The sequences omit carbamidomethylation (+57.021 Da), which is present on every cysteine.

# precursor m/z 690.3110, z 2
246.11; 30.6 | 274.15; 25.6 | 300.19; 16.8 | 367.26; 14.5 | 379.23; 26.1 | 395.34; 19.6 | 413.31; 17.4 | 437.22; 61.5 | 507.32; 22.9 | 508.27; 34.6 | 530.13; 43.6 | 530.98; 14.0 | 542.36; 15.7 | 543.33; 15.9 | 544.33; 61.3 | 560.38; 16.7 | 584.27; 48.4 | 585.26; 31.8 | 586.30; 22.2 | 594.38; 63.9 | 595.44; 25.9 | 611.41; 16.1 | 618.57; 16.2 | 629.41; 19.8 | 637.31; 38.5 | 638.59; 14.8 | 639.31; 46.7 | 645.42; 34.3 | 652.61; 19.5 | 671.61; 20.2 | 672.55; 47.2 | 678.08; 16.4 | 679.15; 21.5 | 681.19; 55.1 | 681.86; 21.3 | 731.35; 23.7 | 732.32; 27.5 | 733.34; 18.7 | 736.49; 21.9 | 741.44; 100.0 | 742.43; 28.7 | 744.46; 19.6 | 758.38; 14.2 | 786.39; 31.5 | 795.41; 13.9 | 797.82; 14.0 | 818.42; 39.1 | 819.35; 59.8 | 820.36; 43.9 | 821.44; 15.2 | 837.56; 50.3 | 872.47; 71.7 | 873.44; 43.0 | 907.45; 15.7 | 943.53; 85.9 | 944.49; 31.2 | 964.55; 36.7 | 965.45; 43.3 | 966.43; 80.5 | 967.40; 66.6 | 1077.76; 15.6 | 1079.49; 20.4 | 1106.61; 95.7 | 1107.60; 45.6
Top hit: CLYAMFSQFGR, probability 99%
Mass error: -6.3 ppm
Cleavages seen: 7 of 10
Protein's organism: Chlamydomonas reinhardtii
Residues the ladder does not order: C1-L2, F9-R11
What each peak is:
246.11; 30.6 "a2" | 274.15; 25.6 "b2" | 300.19; 16.8 "none" | 367.26; 14.5 "none" | 379.23; 26.1 "y3" | 395.34; 19.6 "none" | 413.31; 17.4 "none" | 437.22; 61.5 "b3" | 507.32; 22.9 "y4" | 508.27; 34.6 "b4" | 530.13; 43.6 "none" | 530.98; 14.0 "none" | 542.36; 15.7 "none" | 543.33; 15.9 "none" | 544.33; 61.3 "none" | 560.38; 16.7 "none" | 584.27; 48.4 "none" | 585.26; 31.8 "none" | 586.30; 22.2 "none" | 594.38; 63.9 "y5" | 595.44; 25.9 "y5 isotope" | 611.41; 16.1 "none" | 618.57; 16.2 "none" | 629.41; 19.8 "none" | 637.31; 38.5 "none" | 638.59; 14.8 "none" | 639.31; 46.7 "b5" | 645.42; 34.3 "none" | 652.61; 19.5 "none" | 671.61; 20.2 "none" | 672.55; 47.2 "none" | 678.08; 16.4 "none" | 679.15; 21.5 "none" | 681.19; 55.1 "precursor-H2O++" | 681.86; 21.3 "none" | 731.35; 23.7 "none" | 732.32; 27.5 "none" | 733.34; 18.7 "none" | 736.49; 21.9 "none" | 741.44; 100.0 "y6" | 742.43; 28.7 "y6 isotope" | 744.46; 19.6 "none" | 758.38; 14.2 "a6" | 786.39; 31.5 "b6" | 795.41; 13.9 "none" | 797.82; 14.0 "none" | 818.42; 39.1 "none" | 819.35; 59.8 "none" | 820.36; 43.9 "none" | 821.44; 15.2 "none" | 837.56; 50.3 "none" | 872.47; 71.7 "y7" | 873.44; 43.0 "none" | 907.45; 15.7 "none" | 943.53; 85.9 "y8" | 944.49; 31.2 "y8 isotope" | 964.55; 36.7 "none" | 965.45; 43.3 "none" | 966.43; 80.5 "none" | 967.40; 66.6 "none" | 1077.76; 15.6 "none" | 1079.49; 20.4 "none" | 1106.61; 95.7 "y9" | 1107.60; 45.6 "y9 isotope"

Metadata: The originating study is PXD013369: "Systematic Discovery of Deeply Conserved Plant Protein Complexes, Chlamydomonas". This sample is of Chlamydomonas reinhardtii origin. Experimental condition: run type: fraction series; strain: UTEX 2337 (cell wall-less); material: whole cells; extract: nuclear extract (CelLytic PN kit); method: size exclusion fractionation (BioSep-SEC-s4000), Orbitrap Fusion; fraction: 34. The digest was prepared with trypsin. Fragment tolerance: 0.5 m/z.